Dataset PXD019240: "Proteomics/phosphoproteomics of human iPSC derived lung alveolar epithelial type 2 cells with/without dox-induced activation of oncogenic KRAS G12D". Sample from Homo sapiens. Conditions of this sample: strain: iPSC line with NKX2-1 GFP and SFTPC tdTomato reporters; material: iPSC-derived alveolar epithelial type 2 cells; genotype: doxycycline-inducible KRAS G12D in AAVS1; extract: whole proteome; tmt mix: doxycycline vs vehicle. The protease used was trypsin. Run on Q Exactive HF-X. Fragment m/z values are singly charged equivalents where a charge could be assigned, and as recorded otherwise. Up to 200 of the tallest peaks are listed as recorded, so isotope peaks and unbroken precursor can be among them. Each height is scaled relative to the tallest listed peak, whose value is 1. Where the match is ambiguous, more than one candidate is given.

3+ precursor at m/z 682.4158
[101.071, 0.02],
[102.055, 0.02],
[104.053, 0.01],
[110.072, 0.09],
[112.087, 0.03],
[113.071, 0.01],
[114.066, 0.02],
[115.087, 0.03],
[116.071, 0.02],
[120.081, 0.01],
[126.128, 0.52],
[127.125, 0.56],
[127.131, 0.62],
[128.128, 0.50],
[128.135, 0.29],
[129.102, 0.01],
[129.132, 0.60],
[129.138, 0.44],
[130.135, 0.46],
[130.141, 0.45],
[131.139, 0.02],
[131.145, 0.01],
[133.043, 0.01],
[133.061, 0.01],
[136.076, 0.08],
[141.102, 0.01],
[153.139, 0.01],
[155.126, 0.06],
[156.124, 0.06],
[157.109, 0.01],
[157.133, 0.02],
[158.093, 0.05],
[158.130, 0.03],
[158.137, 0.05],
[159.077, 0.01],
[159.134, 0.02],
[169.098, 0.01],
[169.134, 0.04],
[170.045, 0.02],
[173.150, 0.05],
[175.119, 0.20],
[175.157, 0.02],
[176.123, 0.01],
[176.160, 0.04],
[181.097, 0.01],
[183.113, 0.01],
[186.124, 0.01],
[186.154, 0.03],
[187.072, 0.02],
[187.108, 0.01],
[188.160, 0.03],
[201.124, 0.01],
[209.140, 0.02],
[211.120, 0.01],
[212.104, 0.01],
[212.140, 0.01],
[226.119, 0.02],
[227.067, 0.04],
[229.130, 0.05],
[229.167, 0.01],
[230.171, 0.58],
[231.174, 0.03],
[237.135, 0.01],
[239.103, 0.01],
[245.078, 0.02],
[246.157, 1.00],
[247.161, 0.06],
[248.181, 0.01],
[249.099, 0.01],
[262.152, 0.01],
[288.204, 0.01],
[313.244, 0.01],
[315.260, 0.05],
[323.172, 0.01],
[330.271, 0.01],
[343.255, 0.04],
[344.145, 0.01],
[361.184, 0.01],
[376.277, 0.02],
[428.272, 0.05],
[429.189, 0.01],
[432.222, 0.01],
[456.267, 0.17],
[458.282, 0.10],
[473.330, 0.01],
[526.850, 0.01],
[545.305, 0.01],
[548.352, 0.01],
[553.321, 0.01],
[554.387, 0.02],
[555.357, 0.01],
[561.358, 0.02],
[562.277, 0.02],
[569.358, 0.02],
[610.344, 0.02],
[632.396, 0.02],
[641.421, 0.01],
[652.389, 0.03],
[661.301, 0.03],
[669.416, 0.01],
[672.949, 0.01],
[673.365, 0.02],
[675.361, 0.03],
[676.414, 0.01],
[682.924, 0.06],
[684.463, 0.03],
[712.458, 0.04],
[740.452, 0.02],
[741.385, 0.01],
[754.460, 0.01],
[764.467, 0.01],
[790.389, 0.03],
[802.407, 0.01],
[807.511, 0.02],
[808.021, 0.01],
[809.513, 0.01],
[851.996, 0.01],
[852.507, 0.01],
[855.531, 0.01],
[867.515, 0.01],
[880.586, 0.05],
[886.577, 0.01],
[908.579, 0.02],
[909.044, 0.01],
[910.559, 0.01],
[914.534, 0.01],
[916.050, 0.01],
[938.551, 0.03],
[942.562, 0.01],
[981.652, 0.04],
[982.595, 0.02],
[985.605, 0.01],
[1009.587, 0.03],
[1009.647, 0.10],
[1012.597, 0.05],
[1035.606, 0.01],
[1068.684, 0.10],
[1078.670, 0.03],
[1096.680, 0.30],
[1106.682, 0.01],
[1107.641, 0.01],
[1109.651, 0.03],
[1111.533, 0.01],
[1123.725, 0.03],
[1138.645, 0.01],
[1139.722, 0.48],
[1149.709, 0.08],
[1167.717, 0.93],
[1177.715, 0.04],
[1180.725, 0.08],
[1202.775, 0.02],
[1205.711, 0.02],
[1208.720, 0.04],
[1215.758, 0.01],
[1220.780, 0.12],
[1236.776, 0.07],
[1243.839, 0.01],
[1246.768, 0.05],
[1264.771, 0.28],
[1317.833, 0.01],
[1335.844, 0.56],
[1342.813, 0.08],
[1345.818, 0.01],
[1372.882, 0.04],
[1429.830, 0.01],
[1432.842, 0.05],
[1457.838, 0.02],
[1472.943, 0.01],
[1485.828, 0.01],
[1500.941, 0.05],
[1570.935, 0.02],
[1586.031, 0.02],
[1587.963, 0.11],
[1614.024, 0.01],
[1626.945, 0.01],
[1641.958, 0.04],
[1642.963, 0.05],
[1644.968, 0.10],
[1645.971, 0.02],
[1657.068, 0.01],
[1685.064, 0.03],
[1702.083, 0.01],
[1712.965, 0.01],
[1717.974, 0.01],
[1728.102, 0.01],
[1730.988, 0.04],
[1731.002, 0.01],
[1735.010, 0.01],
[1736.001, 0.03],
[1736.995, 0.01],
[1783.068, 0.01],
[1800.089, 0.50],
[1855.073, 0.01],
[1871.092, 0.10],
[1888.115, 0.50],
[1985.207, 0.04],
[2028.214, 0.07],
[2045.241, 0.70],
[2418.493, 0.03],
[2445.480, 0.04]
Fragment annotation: 175.12 (y1+ +R); 246.16 (y2+ +A); 361.18 (y3+ +D); 181.10 (y3++); 432.22 (y4+ +A); 545.31 (y5+ +L); 673.37 (y6+ +Q); 802.41 (y7+ +E); 1587.96 (y10+ +AK[TMT6plex]K[TMT6plex]); 852.00 (y11++ +D); 343.26 (b1+ +[TMT6plex]-I); 458.28 (b2+ +D); 886.58 (b4+ +AK[TMT6plex]); 1243.84 (b5+ +K[TMT6plex]); 1372.88 (b6+ +E); 1500.94 (b7+ +Q); 1614.02 (b8+ +L); 807.51 (b8++); 1685.06 (b9+ +A); 1800.09 (b10+ +D); 157.11 (y1-H2O+); 158.09 (y1-NH3+); 229.13 (y2-NH3+); 1570.94 (y10-NH3+); 1783.07 (b10-NH3+); 315.26 (a1+); 1472.94 (a7+); 1586.03 (a8+); 1657.07 (a9+); 676.41 (precursor-H2O+++); 2045.24 (precursor+); 101.07 (imm. Q); 102.06 (imm. E); 112.09 (imm. R-NH3); 230.17 (intact tag); 126.13 (reporter); 127.13 (reporter); 127.13 (reporter); 128.13 (reporter); 128.14 (reporter); 129.13 (reporter); 129.14 (reporter); 130.14 (reporter); 130.14 (reporter); 131.14 (reporter); 131.15 (reporter); 176.12 (y1+ iso1); 231.17 (intact tag iso1); 247.16 (y2+ iso1)
Rank 1: [TMT6plex]-IDAK[TMT6plex]K[TMT6plex]EQLADAR
Estimated probability: 0.99
Mods: a TMT 6/10/11-plex tag on the N-terminus, a TMT 6/10/11-plex tag on K4 and a TMT 6/10/11-plex tag on K5
Molecular formula: C81[13C]12H160N21[15N]3O26
Precursor mass error: +0.3 ppm
Matched intensity: 55%
Backbone bonds with an ion: 10 of 11
Protein: DNA topoisomerase 1 (TOP1, P11387)
Residues the ladder does not order: A3-K4